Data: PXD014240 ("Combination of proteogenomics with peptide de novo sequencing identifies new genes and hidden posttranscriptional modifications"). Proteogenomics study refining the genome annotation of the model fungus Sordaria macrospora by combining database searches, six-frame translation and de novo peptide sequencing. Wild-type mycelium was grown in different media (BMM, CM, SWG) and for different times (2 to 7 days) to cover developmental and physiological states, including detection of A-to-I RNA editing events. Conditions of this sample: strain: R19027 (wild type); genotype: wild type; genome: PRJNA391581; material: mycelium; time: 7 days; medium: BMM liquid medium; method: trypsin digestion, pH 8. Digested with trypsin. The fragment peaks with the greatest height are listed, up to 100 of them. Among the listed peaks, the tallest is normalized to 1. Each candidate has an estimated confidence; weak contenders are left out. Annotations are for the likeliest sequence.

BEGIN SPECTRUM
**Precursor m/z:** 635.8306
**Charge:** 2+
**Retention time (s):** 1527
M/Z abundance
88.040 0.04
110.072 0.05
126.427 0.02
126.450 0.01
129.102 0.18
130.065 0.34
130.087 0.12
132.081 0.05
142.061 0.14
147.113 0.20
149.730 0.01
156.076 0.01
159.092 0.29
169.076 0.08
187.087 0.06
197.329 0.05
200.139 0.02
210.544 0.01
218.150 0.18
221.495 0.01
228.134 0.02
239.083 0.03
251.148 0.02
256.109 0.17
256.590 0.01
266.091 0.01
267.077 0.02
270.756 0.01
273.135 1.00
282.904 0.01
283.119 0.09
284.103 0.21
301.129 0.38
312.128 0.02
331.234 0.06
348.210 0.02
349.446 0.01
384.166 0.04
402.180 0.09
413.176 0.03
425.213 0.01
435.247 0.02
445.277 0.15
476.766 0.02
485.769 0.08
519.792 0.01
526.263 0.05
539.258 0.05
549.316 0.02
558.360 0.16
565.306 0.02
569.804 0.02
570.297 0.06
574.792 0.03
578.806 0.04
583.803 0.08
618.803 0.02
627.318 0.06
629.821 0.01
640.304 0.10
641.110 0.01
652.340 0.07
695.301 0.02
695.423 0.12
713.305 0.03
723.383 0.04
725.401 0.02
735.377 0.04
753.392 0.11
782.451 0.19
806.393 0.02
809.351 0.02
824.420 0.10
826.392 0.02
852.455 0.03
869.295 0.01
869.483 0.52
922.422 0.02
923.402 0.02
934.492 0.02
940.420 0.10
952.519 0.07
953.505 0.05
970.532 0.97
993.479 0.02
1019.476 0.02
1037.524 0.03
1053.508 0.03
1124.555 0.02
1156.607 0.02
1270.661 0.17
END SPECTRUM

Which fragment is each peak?
110.072 imm(H), 129.102 y1-H2O, 130.087 y1-NH3, 147.113 y1, 159.092 imm(W), 200.139 y2-H2O, 218.150 y2, 228.134 int LN, 251.148 int HL, 273.135 a2, 283.119 b2-H2O, 284.103 b2-NH3, 301.129 b2, 312.128 int SSH, 331.234 y3, 348.210 y6 2+, 384.166 b3-H2O, 402.180 b3, 413.176 int TSSH, 425.213 int SSHL, 435.247 y8 2+, 445.277 y4, 476.766 y9-H2O 2+, 485.769 y9 2+, 558.360 y5, 569.804 y10-H2O 2+, 570.297 y10-NH3 2+, 578.806 y10 2+, 627.318 p-NH3 2+, 695.301 b6-H2O, 695.423 y6, 713.305 b6, 782.451 y7, 809.351 b7-NH3, 826.392 b7, 852.455 y8-NH3, 869.483 y8, 922.422 b8-H2O, 923.402 b8-NH3, 940.420 b8, 952.519 y9-H2O, 953.505 y9-NH3, 970.532 y9, 1053.508 b9, 1124.555 b10, 1156.607 y10, 1270.661 p

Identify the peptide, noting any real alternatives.
1. NWTSSHLNLAK, high

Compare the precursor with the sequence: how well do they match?
Using the theoretical m/z of 635.8306, one obtains an error of 0.0 ppm.

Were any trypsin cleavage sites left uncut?
Missed sites: 0.

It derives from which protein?
beta-galactosidase (SMACR_06980, A0A8S8ZLJ7), residues 792 to 802.

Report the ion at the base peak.
Assignment for m/z 273.135: a2, i.e. the first 2 residues (NW), charge 1+, minus CO.